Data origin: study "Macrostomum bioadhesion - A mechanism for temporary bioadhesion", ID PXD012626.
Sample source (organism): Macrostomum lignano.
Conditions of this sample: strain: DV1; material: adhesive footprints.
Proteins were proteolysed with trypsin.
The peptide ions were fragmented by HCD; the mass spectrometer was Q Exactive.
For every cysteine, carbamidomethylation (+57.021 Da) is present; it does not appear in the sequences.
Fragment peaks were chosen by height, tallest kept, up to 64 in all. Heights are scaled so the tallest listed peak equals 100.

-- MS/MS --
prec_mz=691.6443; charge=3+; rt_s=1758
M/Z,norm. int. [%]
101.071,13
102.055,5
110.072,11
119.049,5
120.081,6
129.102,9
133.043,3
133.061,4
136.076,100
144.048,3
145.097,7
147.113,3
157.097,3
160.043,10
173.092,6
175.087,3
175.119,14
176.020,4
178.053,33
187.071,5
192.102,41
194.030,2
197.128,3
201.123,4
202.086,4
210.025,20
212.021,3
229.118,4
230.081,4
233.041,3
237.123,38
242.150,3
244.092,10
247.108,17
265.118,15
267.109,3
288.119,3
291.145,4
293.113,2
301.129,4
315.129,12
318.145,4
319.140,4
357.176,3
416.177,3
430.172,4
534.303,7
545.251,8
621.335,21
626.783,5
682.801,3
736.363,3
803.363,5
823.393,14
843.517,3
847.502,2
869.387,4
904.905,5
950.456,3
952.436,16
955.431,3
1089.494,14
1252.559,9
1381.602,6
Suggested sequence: YTADQIEYHESDSPVYR 99%
Monoisotopic mass: 2071.9123 Da | Precursor mass error: -0.6 ppm | Matched intensity: 68% | Bond coverage: 12 of 16 | Measured neutral mass: 2071.911 Da | Cleavage: one end was not made by the enzyme
Assignments:
- y1 +R, 175.119
- y4 +PVY, 534.303
- y5 +S, 621.335
- y6 +D, 736.363
- y7 +S, 823.393
- y8 +E, 952.436
- y9 +H, 1089.494
- y9++, 545.251
- y10 +Y, 1252.559
- y10++, 626.783
- y11 +E, 1381.602
- y14++ +DQI, 869.387
- y15++ +A, 904.905
- y16++ +T, 955.431
- b2 +YT, 265.118
- b2-H2O, 247.108
- b3-H2O, 318.145
- b7-H2O, 803.363
- a2, 237.123
- TA-CO internal, 145.097
- TA internal, 173.092
- AD internal, 187.071
- PV internal, 197.128
- QI internal, 242.150
- DQ internal, 244.092
- HE internal, 267.109
- TAD internal, 288.119
- EY internal, 293.113
- YH internal, 301.129
- ADQ internal, 315.129
- DQI internal, 357.176
- TADQ internal, 416.177
- EYH internal, 430.172
- imm(Q), 101.071
- imm(E), 102.055
- imm(H), 110.072
- imm(Y), 136.076